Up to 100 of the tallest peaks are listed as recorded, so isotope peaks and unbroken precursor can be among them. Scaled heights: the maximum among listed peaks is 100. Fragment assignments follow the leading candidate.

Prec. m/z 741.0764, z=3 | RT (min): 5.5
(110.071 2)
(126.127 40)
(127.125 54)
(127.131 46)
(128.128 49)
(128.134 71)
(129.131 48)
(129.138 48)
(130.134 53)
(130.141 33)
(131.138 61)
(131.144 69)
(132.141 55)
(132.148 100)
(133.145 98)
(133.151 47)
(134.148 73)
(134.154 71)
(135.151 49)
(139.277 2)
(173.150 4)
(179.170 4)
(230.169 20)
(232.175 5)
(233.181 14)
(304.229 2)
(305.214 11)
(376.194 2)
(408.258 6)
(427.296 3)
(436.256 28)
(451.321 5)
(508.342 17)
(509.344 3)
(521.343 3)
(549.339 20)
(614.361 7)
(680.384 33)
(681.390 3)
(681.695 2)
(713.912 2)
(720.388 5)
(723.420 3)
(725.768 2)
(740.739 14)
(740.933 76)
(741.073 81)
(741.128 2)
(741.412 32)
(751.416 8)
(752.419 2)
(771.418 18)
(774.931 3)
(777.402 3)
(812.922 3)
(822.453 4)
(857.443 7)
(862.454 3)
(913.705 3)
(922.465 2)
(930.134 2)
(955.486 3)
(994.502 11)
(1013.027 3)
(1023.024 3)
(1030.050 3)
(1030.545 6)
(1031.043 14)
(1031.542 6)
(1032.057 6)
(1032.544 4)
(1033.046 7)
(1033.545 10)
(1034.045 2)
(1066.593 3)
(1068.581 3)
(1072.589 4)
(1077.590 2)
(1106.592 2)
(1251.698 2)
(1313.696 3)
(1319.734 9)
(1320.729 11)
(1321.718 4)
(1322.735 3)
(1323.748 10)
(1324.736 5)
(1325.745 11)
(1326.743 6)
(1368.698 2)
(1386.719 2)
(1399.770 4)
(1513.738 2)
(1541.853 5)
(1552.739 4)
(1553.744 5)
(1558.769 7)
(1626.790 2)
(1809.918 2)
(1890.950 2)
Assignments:
451.32: y1
508.34: y2
614.36: y6++
1399.77: y8
436.26: b1
549.34: b2
680.38: b3
751.42: b4
822.45: b5
994.50: b7
713.91: b8++
771.42: b9++
857.44: b11++
777.40: y5-H2O
408.26: a1
521.34: a2
723.42: a4
741.07: prec+++
720.39: int. GDK[+304.2071]D
305.21: tag ion
126.13: reporter
127.13: reporter
127.13: reporter
128.13: reporter
128.13: reporter
129.13: reporter
129.14: reporter
130.13: reporter
130.14: reporter
131.14: reporter
131.14: reporter
132.14: reporter
132.15: reporter
133.15: reporter
133.15: reporter
134.15: reporter
134.15: reporter
135.15: reporter
509.34: y2 isotope
681.39: b3 isotope
741.41: prec+++ isotope
752.42: b4 isotope
Hits:
  [+304.2071]-MLMAAGDK[+304.2071]DGDGK[+304.2071] (confidence 0.99)
Molecular formula: C76[13C]21H164N18[15N]6O29S2
Mass error: +0.4 ppm
Explained intensity: 80%
Bond coverage: 10 of 12
From protein: Parvalbumin alpha (PVALB, P20472)
Location: 85-97
Residues the ladder does not order: G6-D7, G10-D11

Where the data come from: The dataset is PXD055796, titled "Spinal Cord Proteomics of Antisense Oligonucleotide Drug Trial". Sample origin: Homo sapiens. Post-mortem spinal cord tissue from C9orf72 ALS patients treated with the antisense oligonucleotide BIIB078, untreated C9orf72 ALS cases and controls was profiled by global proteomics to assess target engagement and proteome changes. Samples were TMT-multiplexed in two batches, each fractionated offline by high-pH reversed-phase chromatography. The digestion used trypsin. Acquisition: HCD on Orbitrap Astral.